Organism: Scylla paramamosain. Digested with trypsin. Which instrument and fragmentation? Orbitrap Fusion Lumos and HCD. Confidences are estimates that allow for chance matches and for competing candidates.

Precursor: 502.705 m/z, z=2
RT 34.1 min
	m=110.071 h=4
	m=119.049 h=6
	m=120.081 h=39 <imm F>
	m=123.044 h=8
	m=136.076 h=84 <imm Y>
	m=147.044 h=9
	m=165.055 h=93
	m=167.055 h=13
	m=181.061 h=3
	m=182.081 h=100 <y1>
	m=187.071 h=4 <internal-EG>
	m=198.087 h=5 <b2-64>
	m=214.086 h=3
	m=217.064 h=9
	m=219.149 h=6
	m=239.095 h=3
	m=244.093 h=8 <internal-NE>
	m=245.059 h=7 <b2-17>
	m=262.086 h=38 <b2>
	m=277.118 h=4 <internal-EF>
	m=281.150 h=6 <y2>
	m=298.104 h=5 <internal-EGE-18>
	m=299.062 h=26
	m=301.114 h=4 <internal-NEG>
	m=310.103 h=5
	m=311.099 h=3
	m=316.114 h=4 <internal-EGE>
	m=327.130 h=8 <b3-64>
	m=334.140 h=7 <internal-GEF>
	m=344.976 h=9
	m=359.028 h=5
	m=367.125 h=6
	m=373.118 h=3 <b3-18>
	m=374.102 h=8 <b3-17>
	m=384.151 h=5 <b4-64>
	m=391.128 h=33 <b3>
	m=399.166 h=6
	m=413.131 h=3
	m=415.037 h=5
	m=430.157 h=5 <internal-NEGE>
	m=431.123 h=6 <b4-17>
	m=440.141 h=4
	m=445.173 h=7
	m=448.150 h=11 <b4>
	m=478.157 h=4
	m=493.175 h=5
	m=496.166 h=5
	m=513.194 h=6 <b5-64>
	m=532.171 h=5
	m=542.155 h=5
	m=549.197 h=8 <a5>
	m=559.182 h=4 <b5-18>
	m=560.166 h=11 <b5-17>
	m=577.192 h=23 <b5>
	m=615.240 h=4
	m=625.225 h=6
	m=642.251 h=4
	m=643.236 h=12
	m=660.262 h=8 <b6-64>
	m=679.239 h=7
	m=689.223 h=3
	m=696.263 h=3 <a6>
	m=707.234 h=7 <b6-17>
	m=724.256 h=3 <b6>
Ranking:
#1 M(ox)NEGEFVY (99%)
Mods: oxidation on M1 | Backbone bonds with an ion: 6 of 7 | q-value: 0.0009 | Termini: one end was not made by the enzyme